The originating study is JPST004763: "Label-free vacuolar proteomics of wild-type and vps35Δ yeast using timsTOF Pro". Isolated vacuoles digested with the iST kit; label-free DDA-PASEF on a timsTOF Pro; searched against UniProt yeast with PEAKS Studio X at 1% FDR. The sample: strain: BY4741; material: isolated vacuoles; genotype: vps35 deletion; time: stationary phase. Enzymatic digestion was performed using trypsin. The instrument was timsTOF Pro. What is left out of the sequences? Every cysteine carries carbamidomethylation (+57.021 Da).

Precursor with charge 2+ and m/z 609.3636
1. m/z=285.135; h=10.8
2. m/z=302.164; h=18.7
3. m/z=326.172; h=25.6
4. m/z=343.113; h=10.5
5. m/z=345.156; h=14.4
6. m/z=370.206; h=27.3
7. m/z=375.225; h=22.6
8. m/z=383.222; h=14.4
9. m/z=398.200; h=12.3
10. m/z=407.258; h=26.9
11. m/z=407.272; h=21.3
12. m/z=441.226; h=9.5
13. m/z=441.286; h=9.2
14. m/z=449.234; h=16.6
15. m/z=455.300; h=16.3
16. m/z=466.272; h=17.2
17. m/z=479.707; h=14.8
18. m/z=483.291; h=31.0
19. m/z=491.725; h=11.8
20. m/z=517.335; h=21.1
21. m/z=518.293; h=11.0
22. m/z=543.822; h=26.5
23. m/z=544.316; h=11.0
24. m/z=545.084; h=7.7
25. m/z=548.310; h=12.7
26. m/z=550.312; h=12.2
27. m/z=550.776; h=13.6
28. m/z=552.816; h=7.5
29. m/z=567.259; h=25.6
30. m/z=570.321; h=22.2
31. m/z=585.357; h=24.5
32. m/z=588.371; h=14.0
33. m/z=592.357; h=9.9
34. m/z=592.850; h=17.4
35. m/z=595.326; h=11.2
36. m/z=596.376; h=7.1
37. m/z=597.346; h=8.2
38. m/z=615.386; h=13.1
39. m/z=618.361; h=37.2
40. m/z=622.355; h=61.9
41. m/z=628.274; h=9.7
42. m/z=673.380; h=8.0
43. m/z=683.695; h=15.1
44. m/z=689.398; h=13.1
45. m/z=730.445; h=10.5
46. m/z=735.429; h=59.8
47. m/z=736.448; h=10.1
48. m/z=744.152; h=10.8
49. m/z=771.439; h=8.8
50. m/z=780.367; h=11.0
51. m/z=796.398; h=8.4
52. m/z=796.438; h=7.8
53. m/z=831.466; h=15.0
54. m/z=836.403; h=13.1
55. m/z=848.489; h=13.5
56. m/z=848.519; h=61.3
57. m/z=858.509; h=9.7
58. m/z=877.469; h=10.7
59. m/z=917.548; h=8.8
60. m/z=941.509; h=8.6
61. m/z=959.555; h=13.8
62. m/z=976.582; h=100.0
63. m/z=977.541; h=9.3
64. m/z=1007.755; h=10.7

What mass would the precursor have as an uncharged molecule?
That works out to 1216.713 Da: (m/z − 1.00728) × 2.

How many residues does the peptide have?
It has 10 residues.

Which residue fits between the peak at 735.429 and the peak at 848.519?
Difference 113.090, in line with leucine or isoleucine (L/I) (residue mass 113.084).

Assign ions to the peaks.
407.272 (y3 +FLK), 622.355 (y5 +SQ), 735.429 (y6 +I), 848.519 (y7 +L), 976.582 (y8 +Q), 552.816 (y9^2 +Q), 370.206 (b3 +IQQ), 483.291 (b4 +L), 596.376 (b5 +I), 518.293 (y4-NH3), 959.555 (y8-NH3), 543.822 (y9-H2O^2), 544.316 (y9-NH3^2), 466.272 (b4-NH3), 941.509 (b8-NH3), 455.300 (a4)

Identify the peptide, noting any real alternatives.
IQQLISQFLK
Reliability: 99%

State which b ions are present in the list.
b3, b4 and b5.